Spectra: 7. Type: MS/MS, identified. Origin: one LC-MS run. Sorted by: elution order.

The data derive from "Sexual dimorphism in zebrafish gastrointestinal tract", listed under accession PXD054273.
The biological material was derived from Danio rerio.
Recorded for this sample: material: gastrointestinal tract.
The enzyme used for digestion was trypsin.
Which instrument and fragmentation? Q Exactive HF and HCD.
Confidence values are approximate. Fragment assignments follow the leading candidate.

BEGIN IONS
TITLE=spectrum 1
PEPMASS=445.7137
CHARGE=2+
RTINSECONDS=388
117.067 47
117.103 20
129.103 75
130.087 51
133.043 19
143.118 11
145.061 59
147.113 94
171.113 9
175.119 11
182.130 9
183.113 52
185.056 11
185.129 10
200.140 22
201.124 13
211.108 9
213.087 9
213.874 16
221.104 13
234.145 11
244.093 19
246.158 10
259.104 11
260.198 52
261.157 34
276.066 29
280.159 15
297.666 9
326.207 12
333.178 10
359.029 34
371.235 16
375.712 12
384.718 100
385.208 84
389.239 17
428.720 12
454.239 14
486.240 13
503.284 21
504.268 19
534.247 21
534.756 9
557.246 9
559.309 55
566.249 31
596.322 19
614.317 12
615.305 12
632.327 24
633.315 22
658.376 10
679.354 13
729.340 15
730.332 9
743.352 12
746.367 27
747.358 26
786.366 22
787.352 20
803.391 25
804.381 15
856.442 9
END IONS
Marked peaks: 147.113 is y1 +K | 260.198 is y2 +L | 389.239 is y3 +E | 503.284 is y4 +N | 632.327 is y5 +E | 746.367 is y6 +N | 803.391 is y7 +G | 145.061 is b2 +SG | 259.104 is b3 +N | 129.103 is y1-18 | 130.087 is y1-17 | 614.317 is y5-18 | 615.305 is y5-17 | 729.340 is y6-17 | 786.366 is y7-17 | 117.067 is a2
Proposed sequence: SGNENELK
How sure: confident
Error: -1.4 ppm; Cleavages seen: 7 of 7; Source protein: Alpha-amylase (amy2a, Q6P5J0); Protein positions: 88-95; Neutral mass: 889.413 Da

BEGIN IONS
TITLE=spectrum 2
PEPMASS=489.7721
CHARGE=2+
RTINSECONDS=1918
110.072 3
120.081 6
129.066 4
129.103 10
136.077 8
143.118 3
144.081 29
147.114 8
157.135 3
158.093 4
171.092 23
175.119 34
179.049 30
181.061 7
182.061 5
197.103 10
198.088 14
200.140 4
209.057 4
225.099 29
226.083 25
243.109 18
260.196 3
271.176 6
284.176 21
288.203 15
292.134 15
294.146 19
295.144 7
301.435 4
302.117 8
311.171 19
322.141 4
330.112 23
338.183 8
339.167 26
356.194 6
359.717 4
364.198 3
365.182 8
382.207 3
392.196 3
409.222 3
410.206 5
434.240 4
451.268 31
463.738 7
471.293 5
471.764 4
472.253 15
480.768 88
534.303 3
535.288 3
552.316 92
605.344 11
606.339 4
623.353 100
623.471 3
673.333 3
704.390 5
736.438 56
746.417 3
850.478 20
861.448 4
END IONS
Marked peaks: 175.119 is y1 +R | 288.203 is y2 +I | 451.268 is y3 +Y | 552.316 is y4 +T | 623.353 is y5 +A | 736.438 is y6 +L | 850.478 is y7 +N | 243.109 is b2 +QN | 356.194 is b3 +L | 158.093 is y1-17 | 271.176 is y2-17 | 434.240 is y3-17 | 534.303 is y4-18 | 535.288 is y4-17 | 605.344 is y5-18 | 359.717 is y6-18^2+ | 225.099 is b2-18 | 226.083 is b2-17 | 338.183 is b3-18 | 339.167 is b3-17 | 409.222 is b4-18 | 410.206 is b4-17 | 673.333 is b6-18 | 480.768 is precursor-18^2+ | 136.077 is imm. Y
Proposed sequence: QNLATYIR
How sure: confident
Error: +0.2 ppm; Cleavages seen: 7 of 7; Source protein: Si:busm1-266f07.2 protein (mhc2daa, Q4KM20); Protein positions: 85-92; Neutral mass: 977.530 Da

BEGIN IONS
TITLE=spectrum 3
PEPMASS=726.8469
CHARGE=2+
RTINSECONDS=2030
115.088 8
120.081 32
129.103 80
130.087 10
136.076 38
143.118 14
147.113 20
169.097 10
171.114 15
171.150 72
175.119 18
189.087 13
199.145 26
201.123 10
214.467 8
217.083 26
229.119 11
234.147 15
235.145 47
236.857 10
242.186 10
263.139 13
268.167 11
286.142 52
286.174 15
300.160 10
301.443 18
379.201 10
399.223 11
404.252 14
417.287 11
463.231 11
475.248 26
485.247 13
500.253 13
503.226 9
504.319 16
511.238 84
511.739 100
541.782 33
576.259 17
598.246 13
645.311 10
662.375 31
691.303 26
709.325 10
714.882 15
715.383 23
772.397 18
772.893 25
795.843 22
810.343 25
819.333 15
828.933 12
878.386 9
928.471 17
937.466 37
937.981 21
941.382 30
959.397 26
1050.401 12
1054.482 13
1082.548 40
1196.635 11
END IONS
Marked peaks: 500.253 is y4 | 810.343 is y6 +YM[Oxidation] | 941.382 is y7 +M | 1054.482 is y8 +L | 171.114 is b2 +VA | 286.142 is b3 +D | 399.223 is b4 +L | 143.118 is a2 | 136.076 is imm. Y
Proposed sequence: VADLLMYM[Oxidation]HSKE
How sure: probable
Other candidates: VADLLM[Oxidation]YMHSKE [unlikely]
Error: +0.3 ppm; Cleavages seen: 6 of 11; Source protein: Glyceraldehyde-3-phosphate dehydrogenase 2 (gapdh-2, Q5MJ86); Protein positions: 324-335; Neutral mass: 1451.679 Da

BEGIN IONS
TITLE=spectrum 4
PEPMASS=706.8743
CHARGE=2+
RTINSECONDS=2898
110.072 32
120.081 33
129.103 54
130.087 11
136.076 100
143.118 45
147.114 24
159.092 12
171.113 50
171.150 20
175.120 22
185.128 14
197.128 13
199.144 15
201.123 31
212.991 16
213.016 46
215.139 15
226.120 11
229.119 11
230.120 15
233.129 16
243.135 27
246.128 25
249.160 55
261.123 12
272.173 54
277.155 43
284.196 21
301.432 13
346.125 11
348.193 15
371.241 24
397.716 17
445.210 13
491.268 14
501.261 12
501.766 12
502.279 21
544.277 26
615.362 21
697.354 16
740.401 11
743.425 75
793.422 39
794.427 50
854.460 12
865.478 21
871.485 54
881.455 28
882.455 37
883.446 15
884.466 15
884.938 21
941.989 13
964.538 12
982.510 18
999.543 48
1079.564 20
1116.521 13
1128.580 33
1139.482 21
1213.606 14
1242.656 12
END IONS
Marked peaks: 147.114 is y1 +K | 865.478 is y7 | 964.538 is y8 +V | 1079.564 is y9 +D | 1242.656 is y10 +Y | 171.113 is b2 +AV | 129.103 is y1-18 | 130.087 is y1-17 | 143.118 is a2 | 120.081 is imm. F | 136.076 is imm. Y
Proposed sequence: AVYDVTLNFKDK
How sure: probable
Error: -0.5 ppm; Cleavages seen: 5 of 11; Source protein: 1-acyl-sn-glycerol-3-phosphate acyltransferase gamma isoform X1 (agpat3, A0AC58IBI8); Protein positions: 224-235; Neutral mass: 1411.734 Da

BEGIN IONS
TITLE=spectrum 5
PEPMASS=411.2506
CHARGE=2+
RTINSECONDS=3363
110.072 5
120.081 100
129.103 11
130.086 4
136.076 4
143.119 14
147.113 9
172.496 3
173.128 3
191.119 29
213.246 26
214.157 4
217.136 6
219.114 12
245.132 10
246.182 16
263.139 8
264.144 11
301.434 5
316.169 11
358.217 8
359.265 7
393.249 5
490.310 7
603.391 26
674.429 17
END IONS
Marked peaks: 147.113 is y1 +K | 246.182 is y2 +V | 359.265 is y3 +I | 490.310 is y4 +M | 603.391 is y5 +L | 674.429 is y6 +A | 219.114 is b2 +FA | 129.103 is y1-18 | 130.086 is y1-17 | 191.119 is a2 | 217.136 is internal LM-28 | 245.132 is internal LM | 316.169 is internal ALM | 358.217 is internal LMI | 120.081 is imm. F
Proposed sequence: FALMIVK
How sure: confident
Error: -1.7 ppm; Cleavages seen: 6 of 6; Neutral mass: 820.487 Da

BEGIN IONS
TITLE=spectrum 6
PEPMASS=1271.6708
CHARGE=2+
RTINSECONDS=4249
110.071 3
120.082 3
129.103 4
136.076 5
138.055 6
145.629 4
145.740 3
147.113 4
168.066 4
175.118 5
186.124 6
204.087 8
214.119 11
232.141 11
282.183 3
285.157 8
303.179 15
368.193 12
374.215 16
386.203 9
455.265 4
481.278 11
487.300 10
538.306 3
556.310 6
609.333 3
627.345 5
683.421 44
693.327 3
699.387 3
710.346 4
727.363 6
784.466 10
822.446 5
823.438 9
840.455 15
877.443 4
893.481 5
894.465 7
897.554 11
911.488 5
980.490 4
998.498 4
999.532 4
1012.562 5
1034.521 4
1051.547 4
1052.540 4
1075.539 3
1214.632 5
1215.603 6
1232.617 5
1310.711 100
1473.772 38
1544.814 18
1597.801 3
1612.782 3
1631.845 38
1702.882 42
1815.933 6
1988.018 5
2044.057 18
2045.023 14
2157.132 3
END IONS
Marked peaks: 175.118 is y1 +R | 232.141 is y2 +G | 303.179 is y3 +A | 374.215 is y4 +A | 487.300 is y5 +L | 683.421 is y7 +PV | 784.466 is y8 +T | 897.554 is y9 +L | 1012.562 is y10 +D | 1310.711 is y13 +PNS | 1473.772 is y14 +Y | 1544.814 is y15 +A | 1631.845 is y16 +S | 1702.882 is y17 +A | 1815.933 is y18 +I | 2044.057 is y21 +GGN | 2157.132 is y22 +L | 1214.632 is y25^2+ +VAT | 214.119 is b2 +NV | 285.157 is b3 +A | 386.203 is b4 +T | 556.310 is b6 +LG | 727.363 is b8 +GN | 840.455 is b9 +I | 911.488 is b10 +A | 1232.617 is b13 +SAY | 368.193 is b4-18 | 481.278 is b5-18 | 538.306 is b6-18 | 710.346 is b8-17 | 822.446 is b9-18 | 823.438 is b9-17 | 893.481 is b10-18 | 894.465 is b10-17 | 1051.547 is b12-18 | 1052.540 is b12-17 | 1215.603 is b13-17 | 186.124 is a2 | 136.076 is imm. Y
Proposed sequence: NVATLGGNIASAYPNSDLTPVLAAGR
How sure: confident
Error: +3.3 ppm; Cleavages seen: 21 of 25; Source protein: Aldehyde oxidase 6 (aox6, F1Q5R8); Protein positions: 347-372; Neutral mass: 2541.327 Da

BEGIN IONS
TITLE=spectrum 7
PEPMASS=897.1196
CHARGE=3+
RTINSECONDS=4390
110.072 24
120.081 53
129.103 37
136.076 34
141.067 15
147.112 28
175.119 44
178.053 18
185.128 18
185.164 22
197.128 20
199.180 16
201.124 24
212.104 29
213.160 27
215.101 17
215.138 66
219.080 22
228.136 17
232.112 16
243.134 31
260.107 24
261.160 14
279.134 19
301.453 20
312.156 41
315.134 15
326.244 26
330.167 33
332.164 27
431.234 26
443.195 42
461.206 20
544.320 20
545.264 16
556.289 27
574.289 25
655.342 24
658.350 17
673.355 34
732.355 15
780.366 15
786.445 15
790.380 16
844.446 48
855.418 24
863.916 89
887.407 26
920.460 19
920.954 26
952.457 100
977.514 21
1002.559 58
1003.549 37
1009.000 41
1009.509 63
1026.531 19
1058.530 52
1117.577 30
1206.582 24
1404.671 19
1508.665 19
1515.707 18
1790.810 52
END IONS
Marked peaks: 175.119 is y1 +R | 1002.559 is y9 | 1117.577 is y10 +D | 1508.665 is y13 +M[Oxidation]ED | 790.380 is y14^2+ +A | 1790.810 is y16 +PN | 952.457 is y17^2+ +L | 1009.000 is y18^2+ +L | 1058.530 is y19^2+ +V | 243.134 is b2 +EL | 330.167 is b3 +S | 461.206 is b4 +M | 574.289 is b5 +L | 673.355 is b6 +V | 786.445 is b7 +L | 887.407 is y16-17^2+ | 920.460 is y17-64^2+ | 1026.531 is y19-64^2+ | 312.156 is b3-18 | 443.195 is b4-18 | 556.289 is b5-18 | 655.342 is b6-18 | 215.138 is a2 | 185.164 is internal LV-28 | 201.124 is internal LS | 212.104 is internal PN | 213.160 is internal LV | 219.080 is internal SM | 326.244 is internal LVL | 332.164 is internal LSM | 431.234 is internal SMLV | 1009.509 is y18^2+ iso1
Proposed sequence: ELSMLVLLPNAM[Oxidation]EDDGTGLEKLER
How sure: confident
Error: +0.7 ppm; Cleavages seen: 12 of 23; Source protein: Serpin B6 (serpinb1l3, Q7T309); Protein positions: 226-249; Neutral mass: 2688.337 Da